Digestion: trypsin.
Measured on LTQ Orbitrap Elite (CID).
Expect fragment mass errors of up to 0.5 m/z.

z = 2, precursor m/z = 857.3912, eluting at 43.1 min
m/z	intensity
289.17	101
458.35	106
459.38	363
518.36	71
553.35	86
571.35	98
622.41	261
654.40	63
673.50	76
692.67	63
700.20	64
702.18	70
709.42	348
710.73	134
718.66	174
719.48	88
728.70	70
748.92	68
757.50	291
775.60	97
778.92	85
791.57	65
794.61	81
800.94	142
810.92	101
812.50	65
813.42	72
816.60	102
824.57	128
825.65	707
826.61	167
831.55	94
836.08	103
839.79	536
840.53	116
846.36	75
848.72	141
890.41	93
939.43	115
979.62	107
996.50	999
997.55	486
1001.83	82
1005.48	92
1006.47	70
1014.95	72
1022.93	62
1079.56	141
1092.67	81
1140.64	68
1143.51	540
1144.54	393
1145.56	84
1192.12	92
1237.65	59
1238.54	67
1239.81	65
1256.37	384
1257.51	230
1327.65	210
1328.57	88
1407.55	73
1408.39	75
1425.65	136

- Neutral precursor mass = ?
  Applying (m/z − 1.00728) × 2 yields 1712.768 Da.

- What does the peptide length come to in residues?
  The peptide is 16 residues long.

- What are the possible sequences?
  - LSGEALM[Oxidation]GDDSYGINR (99%)

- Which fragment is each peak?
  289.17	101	y2
458.35	106	b5
459.38	363	y4
518.36	71	unknown
553.35	86	b6-18
571.35	98	b6
622.41	261	y5
654.40	63	unknown
673.50	76	unknown
692.67	63	unknown
700.20	64	unknown
702.18	70	unknown
709.42	348	y6
710.73	134	unknown
718.66	174	unknown
719.48	88	unknown
728.70	70	unknown
748.92	68	unknown
757.50	291	y14^2+ or b8-18
775.60	97	unknown
778.92	85	unknown
791.57	65	unknown
794.61	81	unknown
800.94	142	y15^2+
810.92	101	unknown
812.50	65	unknown
813.42	72	unknown
816.60	102	unknown
824.57	128	y7
825.65	707	unknown
826.61	167	unknown
831.55	94	unknown
836.08	103	unknown
839.79	536	unknown
840.53	116	unknown
846.36	75	unknown
848.72	141	precursor-18^2+
890.41	93	b9
939.43	115	y8
979.62	107	unknown
996.50	999	y9
997.55	486	y9 13C
1001.83	82	unknown
1005.48	92	b10
1006.47	70	b10 13C
1014.95	72	unknown
1022.93	62	unknown
1079.56	141	unknown
1092.67	81	unknown
1140.64	68	unknown
1143.51	540	y10
1144.54	393	y10 13C
1145.56	84	unknown
1192.12	92	unknown
1237.65	59	b12-18
1238.54	67	unknown
1239.81	65	unknown
1256.37	384	unknown
1257.51	230	unknown
1327.65	210	y12
1328.57	88	y12 13C
1407.55	73	b14-18
1408.39	75	b14-18 13C
1425.65	136	b14

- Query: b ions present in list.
  b5, b6, b9, b10 and b14.

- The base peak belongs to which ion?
  Peak at m/z 996.50, assigned y9: the last 9 residues (GDDSYGINR), charge 1+.

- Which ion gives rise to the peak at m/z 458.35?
  The ion b5 accounts for m/z 458.35: the first 5 residues (LSGEA), charge 1+.